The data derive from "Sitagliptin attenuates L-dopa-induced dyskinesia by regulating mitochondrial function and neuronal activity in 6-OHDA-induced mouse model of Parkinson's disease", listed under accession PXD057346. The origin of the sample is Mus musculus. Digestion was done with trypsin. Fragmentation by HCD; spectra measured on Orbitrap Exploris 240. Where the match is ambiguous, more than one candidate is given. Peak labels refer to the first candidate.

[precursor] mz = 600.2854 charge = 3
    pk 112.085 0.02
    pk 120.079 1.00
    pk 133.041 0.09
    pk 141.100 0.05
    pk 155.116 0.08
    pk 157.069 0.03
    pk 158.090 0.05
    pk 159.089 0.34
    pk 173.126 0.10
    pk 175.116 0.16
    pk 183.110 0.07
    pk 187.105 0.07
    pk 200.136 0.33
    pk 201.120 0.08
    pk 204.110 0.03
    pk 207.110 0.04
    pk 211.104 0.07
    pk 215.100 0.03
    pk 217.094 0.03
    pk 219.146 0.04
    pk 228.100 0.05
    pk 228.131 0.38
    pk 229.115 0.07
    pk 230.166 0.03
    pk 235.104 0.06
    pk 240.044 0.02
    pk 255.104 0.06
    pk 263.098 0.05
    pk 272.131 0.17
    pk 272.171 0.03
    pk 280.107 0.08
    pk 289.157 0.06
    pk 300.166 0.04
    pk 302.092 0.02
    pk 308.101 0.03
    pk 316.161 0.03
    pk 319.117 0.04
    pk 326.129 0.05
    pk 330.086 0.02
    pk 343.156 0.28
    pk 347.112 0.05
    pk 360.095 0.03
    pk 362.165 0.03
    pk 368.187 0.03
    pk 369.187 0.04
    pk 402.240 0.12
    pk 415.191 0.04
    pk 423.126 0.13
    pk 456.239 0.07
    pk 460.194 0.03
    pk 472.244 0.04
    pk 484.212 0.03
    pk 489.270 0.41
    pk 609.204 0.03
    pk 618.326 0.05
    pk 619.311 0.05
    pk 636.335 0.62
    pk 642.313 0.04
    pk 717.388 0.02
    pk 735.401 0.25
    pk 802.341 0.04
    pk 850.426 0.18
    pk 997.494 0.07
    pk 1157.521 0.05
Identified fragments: y1 at 175.116, y2 at 289.157, y3 at 402.240, y4 at 489.270, y5 at 636.335, y6 at 735.401, y7 at 850.426, y8 at 997.494, y9 at 1157.521, b2 at 228.131, b3 at 343.156, b4 at 456.239, b5 at 642.313, b6 at 802.341, y1-NH3 at 158.090, y2-NH3 at 272.131, y4-NH3 at 472.244, y5-H2O at 618.326, y5-NH3 at 619.311, y6-H2O at 717.388, b2-NH3 at 211.104, b3-NH3 at 326.129, a2 at 200.136, int SL-CO at 173.126, int SL-H2O at 183.110, int DV-CO at 187.105, int SL at 201.120, int FS-CO at 207.110, int DV at 215.100, int FS-H2O at 217.094, int LD at 229.115, int FS at 235.104, int FD at 263.098, int LW-CO at 272.171, int C[Carbamidomethyl]F-CO at 280.107, int LW at 300.166, int C[Carbamidomethyl]F at 308.101, int WC[Carbamidomethyl]-CO at 319.117, int WC[Carbamidomethyl] at 347.112, int FDV at 362.165, int DLW at 415.191, int C[Carbamidomethyl]FD at 423.126, int LWC[Carbamidomethyl] at 460.194, int WC[Carbamidomethyl]FD at 609.204, imm R-NH3 at 112.085, imm F at 120.079, imm C(cam) at 133.041, imm W at 159.089
Peptide: NLDLWC[Carbamidomethyl]FDVFSLNR (confidence 0.99)
Mods: carbamidomethylation on C6
Chemical formula: C82H119N21O23S
Matched intensity: 91%
Cleavages seen: 12 of 13
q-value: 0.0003
Species: Mus musculus
Measured neutral mass: 1797.834 Da